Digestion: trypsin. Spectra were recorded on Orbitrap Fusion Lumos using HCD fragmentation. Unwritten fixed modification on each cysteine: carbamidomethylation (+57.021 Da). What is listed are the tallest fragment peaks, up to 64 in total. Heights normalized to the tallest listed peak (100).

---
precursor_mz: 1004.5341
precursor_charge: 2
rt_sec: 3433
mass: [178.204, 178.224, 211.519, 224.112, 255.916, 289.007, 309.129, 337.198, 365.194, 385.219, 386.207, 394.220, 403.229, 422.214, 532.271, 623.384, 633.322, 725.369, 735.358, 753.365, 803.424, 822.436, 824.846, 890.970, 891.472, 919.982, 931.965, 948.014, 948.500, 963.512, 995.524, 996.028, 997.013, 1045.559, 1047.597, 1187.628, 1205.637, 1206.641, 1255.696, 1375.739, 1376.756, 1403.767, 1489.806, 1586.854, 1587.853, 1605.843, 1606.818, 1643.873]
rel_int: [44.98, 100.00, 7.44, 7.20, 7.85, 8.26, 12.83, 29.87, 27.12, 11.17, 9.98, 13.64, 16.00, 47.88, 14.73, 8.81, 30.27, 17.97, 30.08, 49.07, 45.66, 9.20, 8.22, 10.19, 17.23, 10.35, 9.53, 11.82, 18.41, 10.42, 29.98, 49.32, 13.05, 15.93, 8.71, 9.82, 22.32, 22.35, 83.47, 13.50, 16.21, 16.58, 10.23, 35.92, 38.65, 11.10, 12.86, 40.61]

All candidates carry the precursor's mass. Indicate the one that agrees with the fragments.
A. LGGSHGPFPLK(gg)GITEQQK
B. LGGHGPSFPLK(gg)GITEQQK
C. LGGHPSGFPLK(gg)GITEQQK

Candidate B, LGGHGPSFPLK(gg)GITEQQK. Count of matched b and y ions: 12 for A, 18 for B and 15 for C.

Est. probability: 99%
Peaks accounted for: [(403.229, "y_3"), (532.271, "y_4"), (633.322, "y_5"), (803.424, "y_7"), (1045.559, "y_8"), (1255.696, "y_10"), (1489.806, "y_12"), (1586.854, "y_13"), (1643.873, "y_14"), (822.436, "y_14++"), (890.970, "y_15++"), (365.194, "b_4"), (422.214, "b_5"), (753.365, "b_8"), (963.512, "b_10"), (1205.637, "b_11"), (1375.739, "b_13"), (1605.843, "b_15"), (385.219, "y_3-H2O"), (386.207, "y_3-NH3"), (735.358, "b_8-H2O"), (1187.628, "b_11-H2O"), (337.198, "a_4"), (394.220, "a_5"), (725.369, "a_8"), (995.524, "precursor-H2O++"), (996.028, "precursor-NH3++"), (309.129, "int GGHG"), (623.384, "int PLK(gg)GI"), (891.472, "y_15++ M+1"), (1206.641, "b_11 M+1"), (1587.853, "y_13 M+1")]